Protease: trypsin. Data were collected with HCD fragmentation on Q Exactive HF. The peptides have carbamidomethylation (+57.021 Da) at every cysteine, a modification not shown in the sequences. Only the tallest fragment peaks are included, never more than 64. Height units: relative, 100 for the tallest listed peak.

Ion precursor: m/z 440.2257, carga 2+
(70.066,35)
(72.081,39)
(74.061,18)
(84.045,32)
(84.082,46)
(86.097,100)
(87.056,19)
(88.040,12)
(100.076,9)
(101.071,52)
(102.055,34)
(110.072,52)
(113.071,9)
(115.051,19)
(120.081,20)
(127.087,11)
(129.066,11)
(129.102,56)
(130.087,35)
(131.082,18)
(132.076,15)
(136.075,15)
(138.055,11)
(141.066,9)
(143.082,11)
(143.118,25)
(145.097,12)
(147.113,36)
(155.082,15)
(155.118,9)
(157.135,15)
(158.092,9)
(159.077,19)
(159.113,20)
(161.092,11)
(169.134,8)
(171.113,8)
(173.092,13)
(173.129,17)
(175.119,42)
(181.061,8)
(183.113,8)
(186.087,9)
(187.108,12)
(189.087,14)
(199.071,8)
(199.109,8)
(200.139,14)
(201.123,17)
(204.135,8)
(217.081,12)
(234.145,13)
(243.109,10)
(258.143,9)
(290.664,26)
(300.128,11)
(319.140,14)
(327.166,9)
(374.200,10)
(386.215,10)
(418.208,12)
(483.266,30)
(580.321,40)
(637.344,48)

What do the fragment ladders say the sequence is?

Neutral mass 878.437 Da (precursor m/z 440.2257, 2+).

Start at 19.018 (water plus a proton) and follow the y series from the C-terminus:
y1 175.119: +156.101 = R
y(n) 386.215: +211.096 = a gap consistent with N + P
y(n) 483.266: +97.051 = P
y(n) 580.321: +97.055 = P
y(n) 637.344: +57.023 = G
From the last y ion to the intact peptide (MH+): 242.10 = a gap consistent with N + Q

b series (read from the N-terminus; start 1.007, a proton):
b(n) 115.051: +114.044 = tentatively N, or G + G
b(n) 243.109: +128.058 = Q
b(n) 300.128: +57.019 = G

Reading, N- to C-terminus: [114.044 Da]QGPP[211.096 Da]R (unresolved stretches are given as masses).

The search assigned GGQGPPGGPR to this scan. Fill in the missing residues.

114.044 Da is GG, whose residues add up to 114.043.
211.096 Da is GGP, whose residues add up to 211.096.
Its calculated mass is 878.436 Da, and the precursor gives 878.437.

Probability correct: 99%
Matched peaks: 70.066 (immonium P) | 84.045 (immonium Q-17) | 87.056 (a2) | 101.071 (immonium Q) | 115.051 (b2) | 158.092 (y1-17) | 175.119 (y1) | 243.109 (b3) | 290.664 (y6^2) | 300.128 (b4) | 386.215 (y4) | 483.266 (y5) | 580.321 (y6) | 637.344 (y7)